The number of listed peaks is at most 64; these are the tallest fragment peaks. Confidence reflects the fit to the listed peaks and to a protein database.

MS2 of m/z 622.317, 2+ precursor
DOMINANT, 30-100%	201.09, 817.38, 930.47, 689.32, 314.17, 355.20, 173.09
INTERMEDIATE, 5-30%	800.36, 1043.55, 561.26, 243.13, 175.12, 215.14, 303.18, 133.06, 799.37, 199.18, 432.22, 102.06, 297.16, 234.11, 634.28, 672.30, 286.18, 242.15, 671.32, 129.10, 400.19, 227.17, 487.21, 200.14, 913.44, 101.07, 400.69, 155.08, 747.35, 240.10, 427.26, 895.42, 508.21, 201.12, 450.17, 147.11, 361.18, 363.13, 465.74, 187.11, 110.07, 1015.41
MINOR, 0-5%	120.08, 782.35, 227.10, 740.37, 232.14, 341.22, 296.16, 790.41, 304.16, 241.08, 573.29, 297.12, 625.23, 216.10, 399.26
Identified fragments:
y1 +R	175.12
y2 +Q	303.18
y3 +E	432.22
y4 +E	561.26
y5 +Q	689.32
y6 +Q	817.38
y7 +L	930.47
y7^2	465.74
y8 +I	1043.55
b2 +AE	201.09
b3 +I	314.17
b4 +L	427.26
y5-NH3	672.30
y6-H2O	799.37
y6-NH3	800.36
y6-H2O^2	400.19
y6-NH3^2	400.69
y7-NH3	913.44
b3-H2O	296.16
a2	173.09
a3	286.18
a4	399.26
int(IL-CO)	199.18
int(EI-CO)	215.14
int(IL)	227.17
int(LQ)	242.15
int(EI)	243.13
imm. Q	101.07
imm. E	102.06
Peptide candidates:
- AEILQQEEQR - 99%
Molecular formula: C51H86N16O20; Calculated mass: 1242.6204 Da; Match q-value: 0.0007

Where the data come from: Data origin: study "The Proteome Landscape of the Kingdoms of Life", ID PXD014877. Sample details: organism: Gallus gallus; fraction: high-pH fraction 7. Digestion protease: trypsin. These are HCD spectra acquired on Q Exactive.